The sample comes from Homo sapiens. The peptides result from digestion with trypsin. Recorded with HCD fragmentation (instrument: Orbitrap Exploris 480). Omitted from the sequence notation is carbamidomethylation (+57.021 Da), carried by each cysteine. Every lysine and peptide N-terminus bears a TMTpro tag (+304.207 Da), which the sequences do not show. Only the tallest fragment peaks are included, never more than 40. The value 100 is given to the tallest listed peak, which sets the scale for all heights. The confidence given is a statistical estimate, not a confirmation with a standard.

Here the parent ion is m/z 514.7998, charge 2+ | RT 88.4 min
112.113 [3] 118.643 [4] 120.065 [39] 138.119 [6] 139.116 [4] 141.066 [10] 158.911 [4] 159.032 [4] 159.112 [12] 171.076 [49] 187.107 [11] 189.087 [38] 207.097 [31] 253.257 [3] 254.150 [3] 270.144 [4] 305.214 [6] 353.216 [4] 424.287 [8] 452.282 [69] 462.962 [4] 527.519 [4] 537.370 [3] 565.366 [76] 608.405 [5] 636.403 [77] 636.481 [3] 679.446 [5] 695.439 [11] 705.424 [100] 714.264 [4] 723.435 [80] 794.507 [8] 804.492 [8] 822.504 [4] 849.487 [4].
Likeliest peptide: FLASVST
Chance of being right: 99%
PTMs: only the fixed ones
Molecular formula: C41[13C]7H78N8[15N]2O14
Monoisotopic mass: 1027.5875 Da
Precursor error: -2.3 ppm
Bonds covered: 6 of 6
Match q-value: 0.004
Source protein: Hemoglobin subunit alpha (HBA1, P69905)
Taxon: Homo sapiens
Neutral mass: 1027.585 Da
Stretches of unproven order: none
Identified fragments: 120.065 is y1; 207.097 is y2; 452.282 is b1; 565.366 is b2; 636.403 is b3; 723.435 is b4; 822.504 is b5; 189.087 is y2-H2O; 705.424 is b4-H2O; 804.492 is b5-H2O; 424.287 is a1; 537.370 is a2; 608.405 is a3; 695.439 is a4; 794.507 is a5; 159.112 is internal-SV-CO; 187.107 is internal-SV; 305.214 is tag ion